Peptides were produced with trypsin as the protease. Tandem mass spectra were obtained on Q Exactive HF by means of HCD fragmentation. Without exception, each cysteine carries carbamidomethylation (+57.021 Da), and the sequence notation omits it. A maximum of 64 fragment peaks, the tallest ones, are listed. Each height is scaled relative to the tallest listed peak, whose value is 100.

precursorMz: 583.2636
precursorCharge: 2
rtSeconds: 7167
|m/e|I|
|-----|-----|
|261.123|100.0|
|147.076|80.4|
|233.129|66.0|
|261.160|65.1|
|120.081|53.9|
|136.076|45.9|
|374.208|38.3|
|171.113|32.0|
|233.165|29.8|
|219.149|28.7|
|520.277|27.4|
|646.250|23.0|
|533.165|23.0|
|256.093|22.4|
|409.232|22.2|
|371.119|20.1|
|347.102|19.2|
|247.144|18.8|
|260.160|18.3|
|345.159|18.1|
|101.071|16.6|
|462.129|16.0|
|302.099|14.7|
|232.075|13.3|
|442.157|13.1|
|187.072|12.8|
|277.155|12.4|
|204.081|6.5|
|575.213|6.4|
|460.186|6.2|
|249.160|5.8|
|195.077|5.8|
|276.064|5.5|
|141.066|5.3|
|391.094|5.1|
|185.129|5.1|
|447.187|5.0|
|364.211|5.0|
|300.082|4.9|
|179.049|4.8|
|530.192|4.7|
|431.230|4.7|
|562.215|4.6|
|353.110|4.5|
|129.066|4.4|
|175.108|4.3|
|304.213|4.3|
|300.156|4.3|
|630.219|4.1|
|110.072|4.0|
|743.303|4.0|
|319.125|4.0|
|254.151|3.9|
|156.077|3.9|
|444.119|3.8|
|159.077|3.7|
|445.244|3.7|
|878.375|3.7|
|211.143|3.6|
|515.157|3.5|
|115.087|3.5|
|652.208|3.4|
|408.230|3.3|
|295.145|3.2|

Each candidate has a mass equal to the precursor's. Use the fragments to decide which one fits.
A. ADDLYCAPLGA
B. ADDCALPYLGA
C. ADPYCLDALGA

Pick B, ADDCALPYLGA.

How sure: 0.99
Interpreted peaks:
129.066,y2-H2O
136.076,immonium Y
147.076,y2
159.077,a2
187.072,b2
260.160,y3
302.099,b3
345.159,int CAL
347.102,int DCA
374.208,int LPY
391.094,int DDC
431.230,int PYLG
444.119,b4-H2O
445.244,int ALPY
460.186,int DCAL
462.129,b4
515.157,b5-H2O
520.277,y5
533.165,b5
646.250,b6
743.303,b7